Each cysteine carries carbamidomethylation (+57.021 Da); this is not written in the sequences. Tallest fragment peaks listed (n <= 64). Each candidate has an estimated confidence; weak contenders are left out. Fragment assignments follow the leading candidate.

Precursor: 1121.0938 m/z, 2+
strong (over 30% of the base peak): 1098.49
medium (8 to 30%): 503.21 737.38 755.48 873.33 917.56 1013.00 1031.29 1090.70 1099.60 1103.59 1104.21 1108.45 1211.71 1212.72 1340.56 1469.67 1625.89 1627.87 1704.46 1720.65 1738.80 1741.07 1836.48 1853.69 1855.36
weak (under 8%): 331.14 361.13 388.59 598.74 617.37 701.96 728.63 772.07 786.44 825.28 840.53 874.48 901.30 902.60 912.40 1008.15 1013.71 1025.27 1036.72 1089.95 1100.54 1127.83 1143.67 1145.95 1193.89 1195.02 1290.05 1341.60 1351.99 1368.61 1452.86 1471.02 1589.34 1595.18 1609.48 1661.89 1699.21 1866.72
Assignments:
mz,ion
331.14,y2
901.30,y8
1098.49,b10
1211.71,b11
1340.56,b12
1853.69,b17 or y17
1099.60,b10 13C
1212.72,b11 13C
1341.60,b12 13C
Candidates, best first:
#1 VCQALEKIGVLEMLPDGGRR, 0.45
#2 LITNTASAEELPQSGLINGVGR isolated at M+1, 0.10

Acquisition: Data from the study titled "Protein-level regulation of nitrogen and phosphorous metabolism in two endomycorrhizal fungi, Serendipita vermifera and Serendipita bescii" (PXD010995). The sample was sourced from Serendipita vermifera MAFF 305830. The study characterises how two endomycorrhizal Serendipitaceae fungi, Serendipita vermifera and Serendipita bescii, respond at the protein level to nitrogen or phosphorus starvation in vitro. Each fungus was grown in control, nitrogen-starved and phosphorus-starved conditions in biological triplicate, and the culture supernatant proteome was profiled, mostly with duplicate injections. The sample: method: 2D LC-MS/MS, LTQ Orbitrap. Digest: trypsin. Fragment tolerance: 0.5 m/z.